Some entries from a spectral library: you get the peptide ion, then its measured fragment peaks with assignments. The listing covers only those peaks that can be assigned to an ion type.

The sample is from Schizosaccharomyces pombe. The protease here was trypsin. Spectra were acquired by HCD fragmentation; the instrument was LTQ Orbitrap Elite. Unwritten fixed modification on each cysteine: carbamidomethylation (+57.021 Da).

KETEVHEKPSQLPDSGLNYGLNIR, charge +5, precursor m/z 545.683
[136.08,827] "imm Y"; [175.12,62] "y(1)"; [213.09,59] "internal PD"; [228.13,53] "internal LN"; [250.12,77] "internal NY-CO"; [278.11,44] "internal NY"; [288.20,53] "y(2)"; [368.21,157] "y(6)++";
[402.24,565] "y(3)"; [416.72,51] "y(7)-NH3++"; [425.23,52] "y(7)++"; [469.58,42] "b(12)+++"; [515.33,311] "y(4)"; [569.28,79] "b(15)+++"; [572.35,1000] "y(5)"; [584.26,75] "internal PDSGLN";
[588.29,437] "b(16)+++"; [625.99,116] "b(17)+++"; [651.33,91] "y(12)-NH3++"; [659.83,49] "y(12)++"; [664.00,291] "b(18)+++"; [695.35,52] "b(12)-NH3++"; [703.87,328] "b(12)++"; [735.42,305] "y(6)";
[809.90,50] "b(14)++"; [810.40,60] "b(14)++ isotope"; [832.42,103] "y(7)-NH3"; [849.45,139] "y(7)"; [853.40,54] "b(7)"; [872.92,59] "b(16)-H2O++"; [873.42,102] "b(16)-NH3++"; [881.93,571] "b(16)++";
[938.48,250] "b(17)++"; [995.48,52] "b(18)++"
Match confidence: 0.99